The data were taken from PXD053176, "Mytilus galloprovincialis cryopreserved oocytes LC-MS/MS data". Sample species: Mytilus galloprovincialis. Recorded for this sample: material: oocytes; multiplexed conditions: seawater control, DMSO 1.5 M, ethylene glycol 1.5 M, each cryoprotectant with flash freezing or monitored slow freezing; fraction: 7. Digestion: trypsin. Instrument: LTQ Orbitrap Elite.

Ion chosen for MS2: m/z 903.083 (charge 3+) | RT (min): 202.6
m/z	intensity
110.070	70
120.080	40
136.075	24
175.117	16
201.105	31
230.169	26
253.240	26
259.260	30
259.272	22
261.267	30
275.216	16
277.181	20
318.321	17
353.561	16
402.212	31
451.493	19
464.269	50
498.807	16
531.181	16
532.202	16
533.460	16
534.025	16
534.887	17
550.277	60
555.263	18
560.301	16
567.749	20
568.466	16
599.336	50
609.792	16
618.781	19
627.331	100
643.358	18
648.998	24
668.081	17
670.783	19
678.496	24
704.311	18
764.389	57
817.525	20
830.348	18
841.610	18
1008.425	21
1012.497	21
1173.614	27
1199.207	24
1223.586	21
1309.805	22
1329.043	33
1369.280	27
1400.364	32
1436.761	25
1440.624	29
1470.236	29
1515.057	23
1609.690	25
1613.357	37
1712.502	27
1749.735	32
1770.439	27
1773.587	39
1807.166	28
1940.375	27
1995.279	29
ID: (+229.16)-FSYHFTDPMEAIMTAADMPFR (prob. 0.90)
Modifications: a TMT 6/10/11-plex tag on the N-terminus; Chemical formula: C120[13C]4H180N27[15N]O34S3; Theoretical neutral mass: 2706.2483 Da; Bonds covered: 7 of 20; Organism: Mytilus galloprovincialis; Observed mass: 2706.227 Da; Residues the ladder does not order: F1-S2, F5-T6, D7-E10, A11-D17, M18-F20
Ions assigned:
110.070  Imm-H
120.080  Imm-F
136.075  Imm-Y
175.117  y1
230.169  tag ion
402.212  y3-NH3
464.269  b2
550.277  y4
555.263  b7-H2O++
599.336  a3
627.331  b3
764.389  b4
1012.497  b6
1223.586  y11